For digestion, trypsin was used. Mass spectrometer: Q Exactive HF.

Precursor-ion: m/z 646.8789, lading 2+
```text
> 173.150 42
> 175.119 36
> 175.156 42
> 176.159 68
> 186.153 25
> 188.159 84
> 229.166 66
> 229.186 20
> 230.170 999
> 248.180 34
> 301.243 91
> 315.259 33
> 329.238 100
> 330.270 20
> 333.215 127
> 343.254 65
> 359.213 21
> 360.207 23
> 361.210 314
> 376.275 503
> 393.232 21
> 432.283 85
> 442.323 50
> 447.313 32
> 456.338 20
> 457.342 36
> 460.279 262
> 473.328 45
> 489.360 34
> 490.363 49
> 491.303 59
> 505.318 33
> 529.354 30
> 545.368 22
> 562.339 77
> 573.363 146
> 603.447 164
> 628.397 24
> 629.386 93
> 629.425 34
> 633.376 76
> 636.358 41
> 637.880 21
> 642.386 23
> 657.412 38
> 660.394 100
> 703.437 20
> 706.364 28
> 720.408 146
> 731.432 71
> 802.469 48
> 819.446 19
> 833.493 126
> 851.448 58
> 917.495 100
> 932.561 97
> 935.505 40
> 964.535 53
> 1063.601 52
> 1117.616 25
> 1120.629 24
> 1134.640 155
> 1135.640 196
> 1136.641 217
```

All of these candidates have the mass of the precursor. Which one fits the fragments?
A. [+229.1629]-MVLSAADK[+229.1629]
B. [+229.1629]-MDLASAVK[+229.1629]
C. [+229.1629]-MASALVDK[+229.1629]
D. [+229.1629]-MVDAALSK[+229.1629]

Final answer: A, [+229.1629]-MVLSAADK[+229.1629]. Tally of matched b and y ions: 14 for A, 4 for B, 7 for C and 6 for D.

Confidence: 0.99
Fragment matches: y1 (376.275); y2 (491.303); y3 (562.339); y4 (633.376); y5 (720.408); y6 (833.493); y7 (932.561); b1 (361.210); b2 (460.279); b3 (573.363); b4 (660.394); b5 (731.432); b6 (802.469); b7 (917.495); b4-H2O (642.386); a1 (333.215); a2 (432.283); a3 (545.368); a5 (703.437); precursor-H2O^2 (637.880); whole tag (230.170)